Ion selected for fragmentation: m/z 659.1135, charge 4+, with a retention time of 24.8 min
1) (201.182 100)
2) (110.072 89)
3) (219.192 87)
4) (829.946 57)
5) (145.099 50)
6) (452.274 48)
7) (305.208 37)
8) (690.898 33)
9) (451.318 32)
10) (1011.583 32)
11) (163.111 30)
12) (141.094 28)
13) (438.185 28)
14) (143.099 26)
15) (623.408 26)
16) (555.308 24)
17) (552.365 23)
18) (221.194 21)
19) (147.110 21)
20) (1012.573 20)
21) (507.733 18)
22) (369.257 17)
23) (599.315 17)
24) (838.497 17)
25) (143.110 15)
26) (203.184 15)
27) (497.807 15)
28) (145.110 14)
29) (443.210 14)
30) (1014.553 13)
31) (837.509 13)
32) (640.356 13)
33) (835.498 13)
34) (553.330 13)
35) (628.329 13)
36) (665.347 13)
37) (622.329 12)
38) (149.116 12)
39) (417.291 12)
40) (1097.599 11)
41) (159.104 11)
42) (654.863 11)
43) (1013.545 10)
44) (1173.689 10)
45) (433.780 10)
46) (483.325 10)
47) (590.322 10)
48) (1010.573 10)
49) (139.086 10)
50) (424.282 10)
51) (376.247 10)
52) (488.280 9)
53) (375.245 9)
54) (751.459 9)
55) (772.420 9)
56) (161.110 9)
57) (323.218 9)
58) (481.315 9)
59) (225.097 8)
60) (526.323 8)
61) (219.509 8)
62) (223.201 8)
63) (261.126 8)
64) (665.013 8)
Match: [+304.2054]-K[+304.2054]EQGLTDYDHSQATK[+304.2054] [0.99]
Chemical formula: C93[13C]21H185N30[15N]3O37
Precursor error: +0.9 ppm
Cleavages seen: 12 of 14
Species: Penaeus vannamei
Neutral mass: 2632.425 Da
Peptide ends: one end was not made by the enzyme
Ion assignments:
110.072 → H immonium
369.257 → b1++
433.780 → b2++
451.318 → y1+
488.280 → y6++
497.807 → b3++
526.323 → b4++
552.365 → y2+
599.315 → b10+++
623.408 → y3+
628.329 → b11+++
654.863 → p-NH3++++
690.898 → b7++
751.459 → y4+
772.420 → b8++
829.946 → b9++
838.497 → y5+

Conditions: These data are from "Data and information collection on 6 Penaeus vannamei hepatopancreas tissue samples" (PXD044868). organism=Penaeus vannamei. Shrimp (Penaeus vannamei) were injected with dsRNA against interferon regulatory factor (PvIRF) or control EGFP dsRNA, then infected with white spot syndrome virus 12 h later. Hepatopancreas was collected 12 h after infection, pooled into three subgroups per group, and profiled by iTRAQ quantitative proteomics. Sample details: material: hepatopancreas; treatment: white spot syndrome virus infection; time: 12 h post infection. The digest was prepared with trypsin. MS/MS acquired on Q Exactive HF.